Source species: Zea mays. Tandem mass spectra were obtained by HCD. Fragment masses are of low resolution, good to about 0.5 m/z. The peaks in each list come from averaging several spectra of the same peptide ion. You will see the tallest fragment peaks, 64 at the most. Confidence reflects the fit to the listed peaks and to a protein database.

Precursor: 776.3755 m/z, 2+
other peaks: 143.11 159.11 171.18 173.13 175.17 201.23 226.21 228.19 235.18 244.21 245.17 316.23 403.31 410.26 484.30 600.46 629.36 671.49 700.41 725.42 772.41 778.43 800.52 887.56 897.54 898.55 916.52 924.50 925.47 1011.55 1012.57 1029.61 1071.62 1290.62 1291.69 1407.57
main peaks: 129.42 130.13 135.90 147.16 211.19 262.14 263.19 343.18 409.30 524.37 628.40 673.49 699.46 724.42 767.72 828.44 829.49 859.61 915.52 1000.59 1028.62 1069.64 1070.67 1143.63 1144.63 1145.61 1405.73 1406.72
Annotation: 147.16 y1; 262.14 y2; 409.30 y3; 524.37 y4; 724.42 y6; 924.50 y8; 228.19 b2; 343.18 b3; 628.40 b5; 699.46 b6; 828.44 b7; 915.52 b8; 1028.62 b9; 1143.63 b10; 1290.62 b11; 1405.73 b12; 130.13 y1-NH3; 244.21 y2-H2O; 211.19 b2-NH3; 897.54 b8-H2O; 1011.55 b9-NH3; 600.46 a5; 671.49 a6; 800.52 a7; 887.56 a8; 1000.59 a9; 767.72 parent-H2O²⁺; 159.11 Imm-W; 410.26 y3 isotope; 700.41 b6 isotope; 725.42 y6 isotope; 829.49 b7 isotope; 916.52 b8 isotope; 1012.57 b9-NH3 isotope; 1029.61 b9 isotope; 1144.63 b10 isotope; 1291.69 b11 isotope; 1406.72 b12 isotope
Rank 1: ARDWVAESLDFDK (0.99)
Modifications: none
Chemical formula: C69H102N18O23
Theoretical neutral mass: 1550.7365 Da
Share of listed intensity explained: 68%